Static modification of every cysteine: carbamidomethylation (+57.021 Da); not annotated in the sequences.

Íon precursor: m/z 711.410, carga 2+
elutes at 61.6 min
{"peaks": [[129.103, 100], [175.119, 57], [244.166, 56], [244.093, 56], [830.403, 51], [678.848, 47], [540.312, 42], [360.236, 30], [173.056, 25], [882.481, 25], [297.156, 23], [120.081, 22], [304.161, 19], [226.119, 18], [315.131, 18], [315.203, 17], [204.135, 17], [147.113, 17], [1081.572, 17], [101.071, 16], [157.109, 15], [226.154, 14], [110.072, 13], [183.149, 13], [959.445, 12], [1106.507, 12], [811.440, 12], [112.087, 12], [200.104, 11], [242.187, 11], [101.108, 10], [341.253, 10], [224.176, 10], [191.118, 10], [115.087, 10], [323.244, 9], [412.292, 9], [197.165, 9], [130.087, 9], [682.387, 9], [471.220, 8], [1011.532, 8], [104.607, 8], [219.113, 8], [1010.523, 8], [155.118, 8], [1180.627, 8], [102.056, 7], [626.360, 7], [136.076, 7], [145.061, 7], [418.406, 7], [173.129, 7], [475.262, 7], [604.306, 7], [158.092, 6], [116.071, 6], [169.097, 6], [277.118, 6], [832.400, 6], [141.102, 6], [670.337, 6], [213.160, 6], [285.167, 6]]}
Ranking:
1. KLVAQAEAAPQAPK (99%)
Calculated mass: 1420.8038 Da; Intensity explained: 42%; Bond coverage: 10 of 13; Order taken from the database: K1-L2, P10-Q11
Peak annotations:
imm Q 101.071
a1 101.108
imm E 102.056
y1-H2O 129.103
y1-NH3 130.087
y1 147.113
b2-H2O 224.176
y2-H2O 226.154
b2 242.187
y2 244.166
internal APQ 297.156
y3 315.203
b3-H2O 323.244
b3 341.253
b4 412.292
y5 540.312
y7 682.387
y8 811.440
y9 882.481
y10 1010.523
y10 M+1 1011.532
y11 1081.572
y12 1180.627

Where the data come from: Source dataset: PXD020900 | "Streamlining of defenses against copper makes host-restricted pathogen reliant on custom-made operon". This sample is of Bordetella bronchiseptica origin. Recorded for this sample: material: cells; medium: Stainer-Scholte medium. Proteins were cut into peptides with trypsin. MS/MS acquired on Q Exactive.